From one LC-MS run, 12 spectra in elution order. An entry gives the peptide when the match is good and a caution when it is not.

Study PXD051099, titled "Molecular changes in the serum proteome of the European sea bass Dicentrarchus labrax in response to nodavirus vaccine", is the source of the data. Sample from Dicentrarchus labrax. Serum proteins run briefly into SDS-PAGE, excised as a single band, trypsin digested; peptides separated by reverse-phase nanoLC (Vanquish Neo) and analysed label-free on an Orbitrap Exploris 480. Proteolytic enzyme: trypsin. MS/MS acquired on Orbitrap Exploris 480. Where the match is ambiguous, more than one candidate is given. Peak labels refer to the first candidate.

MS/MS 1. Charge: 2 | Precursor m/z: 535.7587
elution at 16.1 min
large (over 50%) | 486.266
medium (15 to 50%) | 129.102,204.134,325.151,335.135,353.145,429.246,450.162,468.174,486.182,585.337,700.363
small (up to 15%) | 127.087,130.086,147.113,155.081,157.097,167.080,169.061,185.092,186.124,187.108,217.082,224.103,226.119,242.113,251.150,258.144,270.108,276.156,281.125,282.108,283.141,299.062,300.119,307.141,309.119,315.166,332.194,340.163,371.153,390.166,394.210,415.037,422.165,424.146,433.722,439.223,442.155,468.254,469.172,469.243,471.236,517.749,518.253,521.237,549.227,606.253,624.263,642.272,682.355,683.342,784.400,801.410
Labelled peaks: 127.087 = internal-GP-CO | 129.102 = y1-H2O | 130.086 = y1-NH3 | 147.113 = y1 | 155.081 = internal-GP | 157.097 = internal-VG | 167.080 = internal-T[Dehydrated]T-H2O | 169.061 = b2-H2O | 185.092 = internal-T[Dehydrated]T | 186.124 = y2-H2O | 187.108 = y2-NH3 | 204.134 = y2 | 217.082 = internal-TD | 226.119 = internal-PQ | 242.113 = a3 | 270.108 = b3 | 282.108 = internal-T[Dehydrated]TD-H2O | 283.141 = internal-GPQ | 300.119 = internal-T[Dehydrated]TD | 315.166 = y3-NH3 | 332.194 = y3 | 340.163 = internal-GPQG | 353.145 = b4-H2O | 371.153 = b4 | 429.246 = y4 | 433.722 = y9-H2O++ | 468.174 = b5-H2O | 469.243 = y5-NH3 | 471.236 = y10++ | 486.182 = b5 | 486.266 = y5 | 585.337 = y6 | 624.263 = b7-H2O | 642.272 = b7 | 682.355 = y7-H2O | 683.342 = y7-NH3 | 700.363 = y7 | 801.410 = y8
Proposed sequence: EGT[Dehydrated]TDVGPQGK
ID confidence: 0.70
Close rivals: E[Dehydrated]GTTDVGPQGK (confidence 0.15)
Too few site-determining ions to place the modification firmly.
Precursor neutral mass: 1069.503 Da

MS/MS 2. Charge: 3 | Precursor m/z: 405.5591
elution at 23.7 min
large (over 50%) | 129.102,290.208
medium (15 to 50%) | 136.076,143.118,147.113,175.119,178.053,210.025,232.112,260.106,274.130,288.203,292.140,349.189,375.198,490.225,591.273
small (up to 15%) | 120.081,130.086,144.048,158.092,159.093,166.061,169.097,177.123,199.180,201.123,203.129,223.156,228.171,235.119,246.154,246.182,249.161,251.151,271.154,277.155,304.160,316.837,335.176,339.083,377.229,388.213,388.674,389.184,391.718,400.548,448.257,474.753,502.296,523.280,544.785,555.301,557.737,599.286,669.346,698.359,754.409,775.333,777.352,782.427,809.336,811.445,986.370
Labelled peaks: 129.102 = a2 | 136.076 = imm Y | 158.092 = y1-NH3 | 175.119 = y1 | 335.176 = y5++ | 391.718 = y6++ | 448.257 = y7++ | 555.301 = y4 | 669.346 = y5 | 782.427 = y6
Proposed sequence: GVYILNN[Deamidated]KHR
ID confidence: 0.55
Close rivals: none
Precursor neutral mass: 1213.655 Da

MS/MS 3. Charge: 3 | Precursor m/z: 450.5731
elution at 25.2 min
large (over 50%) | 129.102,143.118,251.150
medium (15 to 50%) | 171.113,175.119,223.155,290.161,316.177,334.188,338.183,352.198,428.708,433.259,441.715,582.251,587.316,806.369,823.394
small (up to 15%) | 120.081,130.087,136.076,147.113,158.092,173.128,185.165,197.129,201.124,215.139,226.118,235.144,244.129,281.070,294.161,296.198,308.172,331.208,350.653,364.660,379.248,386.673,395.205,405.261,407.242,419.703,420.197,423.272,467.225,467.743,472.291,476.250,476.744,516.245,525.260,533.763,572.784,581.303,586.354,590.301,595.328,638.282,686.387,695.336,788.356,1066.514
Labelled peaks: 136.076 = imm Y | 143.118 = a2 | 158.092 = y1-NH3 | 171.113 = b2 | 175.119 = y1 | 338.183 = y2 | 467.225 = y3 | 476.250 = y7++ | 533.763 = y8++ | 581.303 = y9-H2O++ | 582.251 = y4 | 590.301 = y9++ | 695.336 = y5 | 806.369 = y6-NH3 | 823.394 = y6 | 1066.514 = y8
Proposed sequence: AVIDKQIDEYR
ID confidence: 0.75
Close rivals: none
Precursor neutral mass: 1348.697 Da

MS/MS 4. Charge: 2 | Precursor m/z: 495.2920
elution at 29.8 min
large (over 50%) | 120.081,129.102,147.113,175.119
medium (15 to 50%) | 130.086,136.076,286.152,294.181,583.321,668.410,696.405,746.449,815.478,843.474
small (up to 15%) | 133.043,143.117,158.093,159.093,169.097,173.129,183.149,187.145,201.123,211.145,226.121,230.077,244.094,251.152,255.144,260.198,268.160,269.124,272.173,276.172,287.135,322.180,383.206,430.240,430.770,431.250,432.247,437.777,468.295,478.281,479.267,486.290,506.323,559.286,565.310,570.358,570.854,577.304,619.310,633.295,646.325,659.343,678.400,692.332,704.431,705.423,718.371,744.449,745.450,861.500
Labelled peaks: 120.081 = imm F | 129.102 = y1-H2O | 130.086 = y1-NH3 | 147.113 = y1 | 173.129 = internal-IS-CO | 183.149 = internal-PI-CO | 201.123 = internal-IS | 211.145 = internal-PI | 269.124 = b2-NH3 | 276.172 = y2-H2O | 286.152 = b2 | 294.181 = y2 | 383.206 = b3 | 430.770 = y7++ | 478.281 = b4-H2O | 486.290 = precursor-H2O++ | 565.310 = b5-H2O | 583.321 = b5 | 668.410 = a6 | 678.400 = b6-H2O | 696.405 = b6 | 704.431 = y6 | 815.478 = a7 | 843.474 = b7
Proposed sequence: ERPISLFK
ID confidence: 0.99
Close rivals: none
Intensity explained: 66%; Precursor neutral mass: 988.569 Da; Specificity: one end was not made by the enzyme; Residues whose order the peaks leave open: I4-S5

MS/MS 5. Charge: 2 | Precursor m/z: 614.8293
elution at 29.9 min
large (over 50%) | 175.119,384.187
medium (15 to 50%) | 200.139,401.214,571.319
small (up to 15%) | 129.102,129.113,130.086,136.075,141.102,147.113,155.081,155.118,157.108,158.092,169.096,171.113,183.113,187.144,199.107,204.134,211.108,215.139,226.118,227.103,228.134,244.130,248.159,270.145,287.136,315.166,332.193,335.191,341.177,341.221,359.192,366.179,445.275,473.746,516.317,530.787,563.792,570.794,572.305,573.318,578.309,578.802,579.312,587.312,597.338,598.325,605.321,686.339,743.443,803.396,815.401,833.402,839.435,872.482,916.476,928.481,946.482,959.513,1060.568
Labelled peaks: 129.102 = y1-H2O | 130.086 = y1-NH3 | 141.102 = a2 | 147.113 = y1 | 169.096 = b2 | 204.134 = y2 | 270.145 = b3 | 315.166 = y3-NH3 | 332.193 = y3 | 445.275 = y4 | 516.317 = y5 | 530.787 = y10++ | 570.794 = y11-NH3++ | 579.312 = y11++ | 743.443 = y7 | 872.482 = y8 | 959.513 = y9 | 1060.568 = y10
Proposed sequence: APTSENLALQGK
ID confidence: 0.40
Close rivals: none
Precursor neutral mass: 1227.644 Da

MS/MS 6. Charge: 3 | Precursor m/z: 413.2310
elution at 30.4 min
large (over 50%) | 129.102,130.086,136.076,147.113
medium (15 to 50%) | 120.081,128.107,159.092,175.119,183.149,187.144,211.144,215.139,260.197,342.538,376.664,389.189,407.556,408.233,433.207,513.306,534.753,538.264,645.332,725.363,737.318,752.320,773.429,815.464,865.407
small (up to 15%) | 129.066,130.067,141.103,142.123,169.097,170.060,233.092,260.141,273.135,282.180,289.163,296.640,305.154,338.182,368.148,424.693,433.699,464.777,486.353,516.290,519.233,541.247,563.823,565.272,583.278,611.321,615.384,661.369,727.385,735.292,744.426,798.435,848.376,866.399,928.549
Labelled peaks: 129.102 = y1-H2O | 130.086 = y1-NH3 | 136.076 = imm Y | 147.113 = y1 | 187.144 = y3++ | 260.197 = y2 | 407.556 = precursor-NH3+++ | 424.693 = b8-NH3++ | 433.207 = b8++ | 848.376 = b8-NH3 | 865.407 = b8
Proposed sequence: KDSSLNYGILK
ID confidence: 0.50
Close rivals: none
Precursor neutral mass: 1236.671 Da

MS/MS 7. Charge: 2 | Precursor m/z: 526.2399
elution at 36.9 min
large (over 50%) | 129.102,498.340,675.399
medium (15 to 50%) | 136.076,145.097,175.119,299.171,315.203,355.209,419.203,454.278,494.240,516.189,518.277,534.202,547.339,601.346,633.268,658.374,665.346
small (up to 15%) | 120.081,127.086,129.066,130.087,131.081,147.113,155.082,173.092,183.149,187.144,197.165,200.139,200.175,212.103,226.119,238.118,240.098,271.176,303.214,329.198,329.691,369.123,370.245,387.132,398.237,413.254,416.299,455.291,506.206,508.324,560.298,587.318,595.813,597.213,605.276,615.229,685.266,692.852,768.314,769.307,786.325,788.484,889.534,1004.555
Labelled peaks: 120.081 = imm F | 175.119 = y1 | 355.209 = y3-CH4SO | 369.123 = b3-H2O | 387.132 = b3 | 419.203 = y3 | 454.278 = y4-CH4SO | 494.240 = precursor-CH4SO++ | 506.206 = a4 | 516.189 = b4-H2O | 518.277 = y4 | 534.202 = b4 | 601.346 = y5-CH4SO | 605.276 = a5 | 633.268 = b5 | 665.346 = y5
Proposed sequence: C[Pyro-carbamidomethyl]DKFVPM[Oxidation]R
ID confidence: 0.35
Close rivals: none
Precursor neutral mass: 1050.465 Da

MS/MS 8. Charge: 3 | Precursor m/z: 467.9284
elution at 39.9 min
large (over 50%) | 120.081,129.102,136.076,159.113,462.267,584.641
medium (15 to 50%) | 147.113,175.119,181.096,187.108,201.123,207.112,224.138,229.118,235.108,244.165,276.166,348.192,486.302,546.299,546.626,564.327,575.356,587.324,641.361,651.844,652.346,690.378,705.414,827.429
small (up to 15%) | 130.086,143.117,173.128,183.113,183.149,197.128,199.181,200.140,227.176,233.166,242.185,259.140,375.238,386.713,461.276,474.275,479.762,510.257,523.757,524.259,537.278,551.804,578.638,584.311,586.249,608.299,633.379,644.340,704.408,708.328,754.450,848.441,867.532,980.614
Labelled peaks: 175.119 = y1 | 242.185 = b2 | 259.140 = y2-NH3 | 276.166 = y2 | 348.192 = b6-NH3++ | 375.238 = y3 | 462.267 = y4 | 524.259 = y9++ | 575.356 = y5 | 690.378 = y6 | 827.429 = b7
Proposed sequence: LKINN[Deamidated]QDISVTR
ID confidence: 0.40
Close rivals: LKIN[Deamidated]NQDISVTR (confidence 0.35); LKINNQ[Deamidated]DISVTR (confidence 0.20)
Too few site-determining ions to place the modification firmly.
Precursor neutral mass: 1400.763 Da

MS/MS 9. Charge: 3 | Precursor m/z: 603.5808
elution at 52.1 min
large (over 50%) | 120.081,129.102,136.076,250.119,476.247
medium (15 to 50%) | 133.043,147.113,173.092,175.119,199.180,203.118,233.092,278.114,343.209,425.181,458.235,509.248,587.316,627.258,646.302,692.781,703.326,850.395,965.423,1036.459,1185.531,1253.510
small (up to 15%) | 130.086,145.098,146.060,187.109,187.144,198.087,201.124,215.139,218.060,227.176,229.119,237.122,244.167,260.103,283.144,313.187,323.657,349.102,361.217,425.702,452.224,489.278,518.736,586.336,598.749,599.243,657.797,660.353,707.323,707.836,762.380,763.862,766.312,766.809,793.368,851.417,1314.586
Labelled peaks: 120.081 = imm F | 133.043 = imm C(cam) | 136.076 = imm Y | 175.119 = y1 | 218.060 = internal-GC[Carbamidomethyl] | 250.119 = a2 | 260.103 = b2-H2O | 278.114 = b2 | 323.657 = y6++ | 349.102 = internal-MGC[Carbamidomethyl] | 425.181 = b3 | 425.702 = y8++ | 452.224 = y4 | 509.248 = y5 | 518.736 = y10++ | 598.749 = y11++ | 627.258 = y12++ | 646.302 = y6 | 692.781 = y13++ | 703.326 = y7 | 766.312 = y14++ | 766.809 = y14++ 13C | 850.395 = y8 | 965.423 = y9 | 1036.459 = y10 | 1253.510 = y12
Proposed sequence: NYFMGC[Carbamidomethyl]ADFGHGGGYR
ID confidence: 0.99
Close rivals: none
Intensity explained: 55%; Precursor neutral mass: 1807.721 Da; Residues whose order the peaks leave open: N1-Y2, G13-Y15

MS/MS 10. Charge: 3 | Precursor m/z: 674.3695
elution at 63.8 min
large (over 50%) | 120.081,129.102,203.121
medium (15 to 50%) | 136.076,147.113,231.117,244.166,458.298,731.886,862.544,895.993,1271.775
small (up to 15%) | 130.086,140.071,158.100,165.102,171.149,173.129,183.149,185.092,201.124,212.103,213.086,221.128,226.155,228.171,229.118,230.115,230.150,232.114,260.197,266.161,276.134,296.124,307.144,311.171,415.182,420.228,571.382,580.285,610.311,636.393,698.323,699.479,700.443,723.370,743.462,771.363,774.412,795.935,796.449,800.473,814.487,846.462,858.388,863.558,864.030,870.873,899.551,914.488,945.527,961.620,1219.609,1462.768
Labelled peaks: 129.102 = y1-H2O | 130.086 = y1-NH3 | 147.113 = y1 | 203.121 = a2 | 226.155 = y2-H2O | 231.117 = b2 | 244.166 = y2 | 723.370 = y13-NH3++ | 731.886 = y13++ | 795.935 = y14++ | 846.462 = y15++ | 895.993 = y16++ | 945.527 = y17++ | 1462.768 = y13
Proposed sequence: MVVTKPQGENTDVLHKPK
ID confidence: 0.90
Close rivals: none
Intensity explained: 39%; Precursor neutral mass: 2020.087 Da; Specificity: one end was not made by the enzyme; Residues whose order the peaks leave open: P6-K16

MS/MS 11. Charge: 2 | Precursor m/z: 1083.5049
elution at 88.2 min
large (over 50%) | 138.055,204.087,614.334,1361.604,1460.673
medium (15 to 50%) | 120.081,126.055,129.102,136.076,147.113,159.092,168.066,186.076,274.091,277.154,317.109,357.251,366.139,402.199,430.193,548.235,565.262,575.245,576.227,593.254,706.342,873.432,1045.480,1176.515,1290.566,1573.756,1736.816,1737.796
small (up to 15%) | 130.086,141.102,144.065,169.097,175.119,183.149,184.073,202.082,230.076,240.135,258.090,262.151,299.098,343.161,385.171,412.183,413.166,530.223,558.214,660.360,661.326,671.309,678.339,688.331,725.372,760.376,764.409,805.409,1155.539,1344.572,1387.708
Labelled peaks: 129.102 = y1-H2O | 130.086 = y1-NH3 | 136.076 = imm Y | 147.113 = y1 | 184.073 = b2-H2O | 202.082 = b2 | 230.076 = internal-NN[Deamidated] | 258.090 = internal-PC[Carbamidomethyl] | 277.154 = internal-LY | 299.098 = b3-H2O | 317.109 = b3 | 343.161 = internal-NN[Deamidated]L | 357.251 = y3 | 402.199 = a4 | 412.183 = b4-H2O | 413.166 = b4-NH3 | 430.193 = b4 | 565.262 = a5 | 575.245 = b5-H2O | 576.227 = b5-NH3 | 593.254 = b5 | 614.334 = y5 | 688.331 = b6-H2O | 706.342 = b6 | 725.372 = y6-NH3 | 805.409 = b7 | 873.432 = y7 | 1045.480 = y9 | 1176.515 = y10 | 1290.566 = y11 | 1344.572 = y12-NH3 | 1361.604 = y12 | 1460.673 = y13 | 1573.756 = y14 | 1736.816 = y15
Proposed sequence: SNN[Deamidated]LYLVANMGDMQPC[Carbamidomethyl]PLK
ID confidence: 0.85
Close rivals: SN[Deamidated]NLYLVANMGDMQPC[Carbamidomethyl]PLK (confidence 0.15)
Too few site-determining ions to place the modification firmly.
Intensity explained: 62%; Precursor neutral mass: 2164.995 Da; Residues whose order the peaks leave open: S1-N2, G11-D12, M13-Q14, P15-C16, P17-L18

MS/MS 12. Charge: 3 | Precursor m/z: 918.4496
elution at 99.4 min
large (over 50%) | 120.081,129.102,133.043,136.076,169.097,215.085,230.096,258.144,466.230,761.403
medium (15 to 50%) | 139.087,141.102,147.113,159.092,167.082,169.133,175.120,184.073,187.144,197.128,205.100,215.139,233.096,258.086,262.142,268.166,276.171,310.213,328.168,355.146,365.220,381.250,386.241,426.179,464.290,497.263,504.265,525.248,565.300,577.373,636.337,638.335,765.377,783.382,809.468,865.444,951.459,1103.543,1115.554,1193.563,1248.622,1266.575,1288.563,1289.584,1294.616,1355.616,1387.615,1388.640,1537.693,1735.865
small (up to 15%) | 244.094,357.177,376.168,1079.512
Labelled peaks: 120.081 = imm F | 133.043 = a1 | 230.096 = a2 | 258.086 = b2 | 258.144 = y3 | 268.166 = internal-PAV | 355.146 = b3 | 365.220 = internal-PPAV | 376.168 = internal-PMF | 381.250 = internal-PAVI | 386.241 = y4 | 426.179 = b4 | 504.265 = internal-PMFK | 525.248 = b5 | 638.335 = b6 | 761.403 = y7 | 1248.622 = b22++ | 1266.575 = y11
Proposed sequence: C[Carbamidomethyl]PPAVIGTTLVEQVFNEDPMFKPAA with a sodium ion in place of a proton (+21.982 Da); the site is not settled
ID confidence: 0.40
Close rivals: none
Precursor neutral mass: 2752.327 Da